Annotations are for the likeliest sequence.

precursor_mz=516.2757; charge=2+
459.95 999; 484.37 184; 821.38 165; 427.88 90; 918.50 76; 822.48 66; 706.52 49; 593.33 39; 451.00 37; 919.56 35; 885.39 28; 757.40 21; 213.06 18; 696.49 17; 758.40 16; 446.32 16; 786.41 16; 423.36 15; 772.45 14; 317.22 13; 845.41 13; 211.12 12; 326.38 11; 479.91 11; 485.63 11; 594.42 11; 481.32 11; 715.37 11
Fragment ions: y3 +AVK at 317.22, y5 +M[Oxidation]E at 593.33, y6 +L at 706.52, y7 +D at 821.38, y8 +P at 918.50, y8++ at 459.95, b6 at 715.37, b7 +A at 786.41, b8 +V at 885.39, y8-H2O++ at 451.00, y5 isotope at 594.42, y7 isotope at 822.48, y8 isotope at 919.56
Plausible peptides:
1. LPDLM[Oxidation]EAVK, probability 99%
Modifications: oxidation on M5
Precursor mass error: -0.0 ppm
Share of listed intensity explained: 77%
Backbone bonds with an ion: 7 of 8
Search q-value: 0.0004
Protein: Probable dual-specificity RNA methyltransferase RlmN (rlmN, O34617)
Residues: 252-260
Residues whose order the peaks leave open: M5-E6

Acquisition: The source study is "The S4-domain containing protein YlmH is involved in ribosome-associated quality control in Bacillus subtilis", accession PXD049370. The sample analysed here came from Bacillus subtilis subsp. subtilis str. 168. Experimental condition: strain: 168; material: cells; medium: LB; extract: anti-FLAG affinity pull-down, in-gel tryptic digest. Protease used: trypsin. The instrument used was Q Exactive Plus. MS2 resolution: low (0.5 m/z tolerance).